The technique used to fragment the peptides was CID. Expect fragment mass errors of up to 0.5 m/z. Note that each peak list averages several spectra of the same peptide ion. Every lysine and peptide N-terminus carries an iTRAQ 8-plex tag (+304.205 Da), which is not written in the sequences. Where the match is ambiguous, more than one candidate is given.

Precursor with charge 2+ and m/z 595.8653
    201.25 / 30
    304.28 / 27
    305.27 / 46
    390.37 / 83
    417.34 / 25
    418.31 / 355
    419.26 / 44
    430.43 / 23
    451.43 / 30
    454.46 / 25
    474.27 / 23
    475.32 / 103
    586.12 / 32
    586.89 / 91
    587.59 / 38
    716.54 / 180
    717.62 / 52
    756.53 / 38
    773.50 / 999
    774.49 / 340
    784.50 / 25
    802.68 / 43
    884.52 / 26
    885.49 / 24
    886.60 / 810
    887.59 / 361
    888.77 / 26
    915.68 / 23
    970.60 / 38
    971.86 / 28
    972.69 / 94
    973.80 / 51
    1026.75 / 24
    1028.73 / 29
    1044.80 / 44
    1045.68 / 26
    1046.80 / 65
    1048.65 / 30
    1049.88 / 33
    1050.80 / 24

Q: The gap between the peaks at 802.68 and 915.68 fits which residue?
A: Observed difference: 113.00. Matching residue: leucine or isoleucine (L/I). Residue mass: 113.08.

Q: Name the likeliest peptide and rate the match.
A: IGPVMITR
Match probability: 95%

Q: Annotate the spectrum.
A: 773.50 (y(7)); 418.31 (b(1)); 774.49 (y(7) iso1); 716.54 (y(6)); 475.32 (b(2)); 586.89 (p-18^2+); 390.37 (a(1)); 717.62 (y(6) iso1); 419.26 (b(1) iso1); 802.68 (b(5)); 756.53 (y(7)-17); 784.50 (b(5)-18); 915.68 (b(6))

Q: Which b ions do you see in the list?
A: b1, b2, b5 and b6.